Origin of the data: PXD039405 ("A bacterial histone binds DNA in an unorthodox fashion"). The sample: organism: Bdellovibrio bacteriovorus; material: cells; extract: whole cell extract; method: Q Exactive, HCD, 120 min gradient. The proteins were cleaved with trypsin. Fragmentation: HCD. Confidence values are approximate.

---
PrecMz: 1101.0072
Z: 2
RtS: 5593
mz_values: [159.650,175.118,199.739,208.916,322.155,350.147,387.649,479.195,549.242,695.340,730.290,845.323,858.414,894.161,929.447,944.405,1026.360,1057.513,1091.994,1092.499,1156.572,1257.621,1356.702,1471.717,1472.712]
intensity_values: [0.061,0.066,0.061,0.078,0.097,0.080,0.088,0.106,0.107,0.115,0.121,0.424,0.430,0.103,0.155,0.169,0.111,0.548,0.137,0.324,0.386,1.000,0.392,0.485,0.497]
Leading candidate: YWENHDVTVQAYSSAQFR
Est. probability: 99%
Also possible: none
Theoretical neutral mass: 2199.9974 Da; Bond coverage: 11 of 17; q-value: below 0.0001; Organism: Bdellovibrio bacteriovorus; Neutral mass: 2200.000 Da; Residues whose order the peaks leave open: Y1-W2, N4-H5, S13-F17
Identified fragments: 175.118 = y1+; 695.340 = y6+; 858.414 = y7+; 929.447 = y8+; 1057.513 = y9+; 1156.572 = y10+; 1257.621 = y11+; 1356.702 = y12+; 1471.717 = y13+; 350.147 = b2+; 479.195 = b3+; 730.290 = b5+; 845.323 = b6+; 944.405 = b7+; 322.155 = a2+; 1091.994 = precursor-H2O++; 1092.499 = precursor-NH3++; 1472.712 = y13+ isotope